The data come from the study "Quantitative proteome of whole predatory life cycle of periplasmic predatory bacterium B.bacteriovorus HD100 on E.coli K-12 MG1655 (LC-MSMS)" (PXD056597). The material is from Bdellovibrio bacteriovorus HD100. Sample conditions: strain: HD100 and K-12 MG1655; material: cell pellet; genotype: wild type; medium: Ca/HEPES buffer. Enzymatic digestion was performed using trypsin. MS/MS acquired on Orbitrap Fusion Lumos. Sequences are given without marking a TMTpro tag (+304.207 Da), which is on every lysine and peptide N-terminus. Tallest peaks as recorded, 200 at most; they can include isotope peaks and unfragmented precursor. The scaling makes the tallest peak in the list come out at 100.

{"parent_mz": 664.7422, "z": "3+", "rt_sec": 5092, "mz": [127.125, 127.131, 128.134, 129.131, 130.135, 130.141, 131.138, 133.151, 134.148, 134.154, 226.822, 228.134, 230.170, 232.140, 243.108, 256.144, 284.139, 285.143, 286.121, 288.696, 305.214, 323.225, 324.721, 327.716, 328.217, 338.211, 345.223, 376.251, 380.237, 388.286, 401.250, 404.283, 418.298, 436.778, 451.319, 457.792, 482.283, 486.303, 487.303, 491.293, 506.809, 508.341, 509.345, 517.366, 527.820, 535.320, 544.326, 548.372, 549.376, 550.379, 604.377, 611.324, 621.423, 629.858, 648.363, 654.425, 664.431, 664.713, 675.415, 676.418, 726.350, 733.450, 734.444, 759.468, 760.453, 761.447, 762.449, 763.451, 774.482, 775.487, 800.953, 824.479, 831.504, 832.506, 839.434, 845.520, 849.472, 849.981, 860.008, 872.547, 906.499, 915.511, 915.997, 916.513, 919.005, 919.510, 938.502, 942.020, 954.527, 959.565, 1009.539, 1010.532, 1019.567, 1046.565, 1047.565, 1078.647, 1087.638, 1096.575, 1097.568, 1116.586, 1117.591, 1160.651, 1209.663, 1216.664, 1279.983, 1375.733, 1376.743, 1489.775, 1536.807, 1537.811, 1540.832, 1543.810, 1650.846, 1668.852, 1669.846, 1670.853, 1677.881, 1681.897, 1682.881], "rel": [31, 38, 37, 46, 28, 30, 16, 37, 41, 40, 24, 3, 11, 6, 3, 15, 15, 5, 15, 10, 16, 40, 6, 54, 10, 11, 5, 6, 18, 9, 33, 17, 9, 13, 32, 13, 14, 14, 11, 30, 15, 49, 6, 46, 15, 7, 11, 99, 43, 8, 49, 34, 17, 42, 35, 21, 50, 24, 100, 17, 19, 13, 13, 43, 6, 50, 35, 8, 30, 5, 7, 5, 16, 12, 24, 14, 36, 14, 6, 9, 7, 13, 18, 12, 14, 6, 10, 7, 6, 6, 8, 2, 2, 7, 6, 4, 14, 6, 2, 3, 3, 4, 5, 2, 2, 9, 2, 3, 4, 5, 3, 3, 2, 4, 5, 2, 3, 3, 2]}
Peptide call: LVHFLGTADLIGK
Probability correct: 0.99
Theoretical neutral mass: 1991.2065 Da
Share of listed intensity explained: 35%
Backbone bonds with an ion: 10 of 12
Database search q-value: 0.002
Protein's organism: Bdellovibrio bacteriovorus
Peak annotations: 127.125 reporter ion, 127.131 reporter ion, 128.134 reporter ion, 129.131 reporter ion, 130.135 reporter ion, 130.141 reporter ion, 131.138 reporter ion, 133.151 reporter ion, 134.148 reporter ion, 134.154 reporter ion, 305.214 intact tag, 327.716 b3++, 328.217 b3++ iso1, 401.250 b4++, 418.298 b1+, 451.319 y1+, 457.792 b5++, 486.303 b6++, 508.341 y2+, 509.345 y2+ iso1, 517.366 b2+, 527.820 b7-H2O++, 621.423 y3+, 629.858 b9++, 654.425 b3+, 1078.647 y8+